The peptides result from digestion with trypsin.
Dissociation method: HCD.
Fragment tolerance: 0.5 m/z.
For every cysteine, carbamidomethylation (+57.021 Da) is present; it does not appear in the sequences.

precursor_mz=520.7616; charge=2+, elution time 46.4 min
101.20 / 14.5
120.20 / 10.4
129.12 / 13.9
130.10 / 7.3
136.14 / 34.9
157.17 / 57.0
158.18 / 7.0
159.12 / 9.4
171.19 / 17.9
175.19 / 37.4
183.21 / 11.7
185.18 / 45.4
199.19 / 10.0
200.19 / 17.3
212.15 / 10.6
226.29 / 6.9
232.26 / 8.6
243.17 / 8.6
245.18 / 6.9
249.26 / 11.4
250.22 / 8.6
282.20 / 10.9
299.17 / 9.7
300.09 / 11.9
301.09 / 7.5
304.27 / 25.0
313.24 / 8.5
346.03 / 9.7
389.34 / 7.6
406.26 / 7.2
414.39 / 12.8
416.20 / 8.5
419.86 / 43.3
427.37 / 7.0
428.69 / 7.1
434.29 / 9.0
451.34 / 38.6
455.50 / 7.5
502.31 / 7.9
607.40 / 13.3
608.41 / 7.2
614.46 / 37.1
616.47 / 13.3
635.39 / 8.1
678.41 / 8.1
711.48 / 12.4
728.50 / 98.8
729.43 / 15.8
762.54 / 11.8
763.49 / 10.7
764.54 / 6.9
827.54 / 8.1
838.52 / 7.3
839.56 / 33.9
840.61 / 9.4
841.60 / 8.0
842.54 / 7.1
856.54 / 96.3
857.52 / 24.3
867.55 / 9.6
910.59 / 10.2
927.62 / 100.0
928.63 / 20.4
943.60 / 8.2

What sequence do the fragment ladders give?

In neutral form, the 2+ precursor at m/z 520.7616 has a mass of 1039.509 Da.

y series (read from the C-terminus; start 19.018, water plus a proton):
y1 175.19: +156.17 = R
y2 304.27: +129.08 = E
y3 451.34: +147.07 = F
y4 614.46: +163.12 = Y
y5 728.50: +114.04 = N
y6 856.54: +128.04 = K/Q
y7 927.62: +71.08 = A
From the end of the y ladder to the whole peptide (MH+): 112.90 = L/I

Starting from a proton (1.007), the b series reads from the N-terminus:
b2 185.18: +184.17 = tentatively A + L/I, or P + S, order unknown
b3 313.24: +128.06 = K/Q
b4 427.37: +114.13 = N

matched_peptide = IAQNYFER; calculated_mass = 1039.509 Da. The steps do not tell L from I or K from Q, so the letters chosen there are not shown by the ladders.

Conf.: 0.99
Explained peaks:
immonium F	120.20
immonium Y	136.14
a2 or y1-H2O	157.17
y1	175.19
b2	185.18
y2	304.27
b3	313.24
b4	427.37
y6 2+	428.69
y3-NH3	434.29
y3	451.34
y7-H2O 2+	455.50
y4	614.46
y5	728.50
y5 isotope	729.43
y6	856.54
y6 isotope	857.52
y7	927.62
y7 isotope	928.63